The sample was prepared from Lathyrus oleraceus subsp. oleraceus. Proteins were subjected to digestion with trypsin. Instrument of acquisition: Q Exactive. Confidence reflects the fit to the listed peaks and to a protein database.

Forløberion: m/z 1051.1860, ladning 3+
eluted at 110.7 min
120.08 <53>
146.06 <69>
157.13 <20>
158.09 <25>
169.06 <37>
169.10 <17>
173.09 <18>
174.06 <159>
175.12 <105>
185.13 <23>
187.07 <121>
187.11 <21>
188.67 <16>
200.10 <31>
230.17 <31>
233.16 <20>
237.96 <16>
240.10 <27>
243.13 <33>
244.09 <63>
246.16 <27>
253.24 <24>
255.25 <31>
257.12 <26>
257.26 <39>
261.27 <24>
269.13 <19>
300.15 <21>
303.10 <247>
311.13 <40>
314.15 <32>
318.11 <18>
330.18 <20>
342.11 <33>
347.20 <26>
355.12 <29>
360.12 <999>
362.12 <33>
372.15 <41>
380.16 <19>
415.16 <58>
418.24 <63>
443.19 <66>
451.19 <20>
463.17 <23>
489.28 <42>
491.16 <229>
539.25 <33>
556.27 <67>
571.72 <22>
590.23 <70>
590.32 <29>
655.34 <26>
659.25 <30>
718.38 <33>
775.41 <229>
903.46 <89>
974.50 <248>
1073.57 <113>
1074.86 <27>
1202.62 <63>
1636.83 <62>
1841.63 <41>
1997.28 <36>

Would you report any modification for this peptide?
Yes. Modification(s): acetylation on the N-terminus.

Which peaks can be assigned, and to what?
m/z 360.12: b_3
m/z 974.50: y_10
m/z 303.10: b_2
m/z 775.41: y_8
m/z 491.16: b_4
m/z 174.06: b_1
m/z 187.07: int(EG)
m/z 1073.57: y_11
m/z 175.12: y_1
m/z 903.46: y_9
m/z 590.23: b_5
m/z 146.06: a_1
m/z 443.19: int(DQQA)
m/z 1202.62: y_12
m/z 418.24: y_4
m/z 244.09: int(DQ)
m/z 1636.83: y_16
m/z 120.08: imm F
m/z 489.28: y_5
m/z 372.15: int(DQQ)
m/z 169.06: int(EG-H2O)
m/z 718.38: y_7
m/z 342.11: b_3-H2O
m/z 243.13: int(LE)
m/z 314.15: int(QGQ)
m/z 200.10: int(QA)
m/z 659.25: b_6-H2O
m/z 590.32: y_6
m/z 246.16: y_2
m/z 257.12: int(QQ)
m/z 347.20: y_3
m/z 158.09: y_1-NH3
m/z 185.13: int(AI)
m/z 463.17: a_4
m/z 187.11: int(VS)
m/z 300.15: int(AID)
m/z 157.13: int(AI-CO)
m/z 330.18: y_3-NH3
m/z 318.11: int(EGM)
m/z 173.09: int(TA)
m/z 169.10: int(VS-H2O)

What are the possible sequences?
1) (ac)-MEGMVSAIDQQALVSSFLEVAQGQTAATAR | 99%

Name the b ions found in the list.
b1, b2, b3, b4 and b5.